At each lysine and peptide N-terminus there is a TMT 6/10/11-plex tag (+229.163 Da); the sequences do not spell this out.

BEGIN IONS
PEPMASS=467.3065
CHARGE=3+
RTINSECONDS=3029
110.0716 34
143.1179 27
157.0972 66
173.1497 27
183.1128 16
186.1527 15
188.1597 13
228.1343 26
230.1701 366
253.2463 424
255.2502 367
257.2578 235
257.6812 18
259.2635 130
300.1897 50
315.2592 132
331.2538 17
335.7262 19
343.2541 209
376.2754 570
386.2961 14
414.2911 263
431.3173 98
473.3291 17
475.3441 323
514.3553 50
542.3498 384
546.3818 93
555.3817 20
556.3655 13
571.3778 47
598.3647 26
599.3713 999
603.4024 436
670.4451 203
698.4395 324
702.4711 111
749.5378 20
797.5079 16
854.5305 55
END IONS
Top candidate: IAQGVVGAVK, probability 99%
PTMs: only the fixed ones
Formula: C58[13C]8H116N14[15N]2O16
Calculated mass: 1398.8964 Da
Mass error: +0.9 ppm
Intensity explained: 75%
Cleavages seen: 9 of 9
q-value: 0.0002
Organism: Pisum sativum
Observed mass: 1398.898 Da
Order not shown by the fragments: none
What each peak is: internal-GV at 157.0972; internal-VGA at 228.1343; whole tag at 230.1701; a1 at 315.2592; b1 at 343.2541; y1 at 376.2754; a2 at 386.2961; b2 at 414.2911; y2 at 475.3441; a3 at 514.3553; b3 at 542.3498; y3 at 546.3818; a4 at 571.3778; b4 at 599.3713; y4 at 603.4024; a5 at 670.4451; b5 at 698.4395; y5 at 702.4711; b6 at 797.5079; b7 at 854.5305

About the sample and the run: The sample was prepared from Lathyrus oleraceus subsp. oleraceus. The sample: material: seed protein isolate. Protein cleavage by trypsin. Measurements were performed with Q Exactive as the instrument.